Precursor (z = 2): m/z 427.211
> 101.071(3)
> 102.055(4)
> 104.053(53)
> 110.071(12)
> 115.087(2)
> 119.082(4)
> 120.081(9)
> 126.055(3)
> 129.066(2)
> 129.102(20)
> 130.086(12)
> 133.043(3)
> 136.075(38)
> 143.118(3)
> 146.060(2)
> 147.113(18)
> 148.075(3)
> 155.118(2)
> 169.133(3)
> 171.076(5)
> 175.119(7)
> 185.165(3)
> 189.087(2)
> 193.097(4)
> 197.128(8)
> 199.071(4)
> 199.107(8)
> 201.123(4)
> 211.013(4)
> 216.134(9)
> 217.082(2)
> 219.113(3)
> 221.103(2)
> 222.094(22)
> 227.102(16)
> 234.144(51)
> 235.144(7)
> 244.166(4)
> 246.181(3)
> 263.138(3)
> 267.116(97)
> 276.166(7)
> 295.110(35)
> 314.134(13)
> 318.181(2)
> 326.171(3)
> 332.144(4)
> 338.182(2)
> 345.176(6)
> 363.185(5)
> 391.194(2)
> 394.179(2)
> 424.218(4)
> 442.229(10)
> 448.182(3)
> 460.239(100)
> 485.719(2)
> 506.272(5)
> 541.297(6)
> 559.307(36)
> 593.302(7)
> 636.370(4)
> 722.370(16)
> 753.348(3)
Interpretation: MYVPESK
Conf.: secure
Modifications: none
Molecular formula: C38H60N8O12S
Monoisotopic mass: 852.4051 Da
Explained intensity: 79%
Cleavages seen: 6 of 6
Measured neutral mass: 852.407 Da
Explained peaks: imm. E (102.055) | imm. M (104.053) | y1-H2O (129.102) | y1-NH3 (130.086) | imm. Y (136.075) | y1 (147.113) | int(VP-CO) (169.133) | int(ES-CO) (189.087) | int(VP) (197.128) | int(ES-H2O) (199.071) | int(PE-CO) (199.107) | y2-H2O (216.134) | int(ES) (217.082) | int(PE) (227.102) | y2 (234.144) | int(YV-CO) (235.144) | int(YV) (263.138) | a2 (267.116) | b2 (295.110) | int(PES) (314.134) | int(VPE) (326.171) | y3-H2O (345.176) | y3 (363.185) | b3 (394.179) | y4-H2O (442.229) | y4 (460.239) | y5-H2O (541.297) | y5 (559.307) | y6 (722.370)

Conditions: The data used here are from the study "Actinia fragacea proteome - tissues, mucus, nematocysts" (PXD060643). Species of origin: Actinia fragacea. Digestion protease: trypsin. For these measurements the instrument was Q Exactive HF.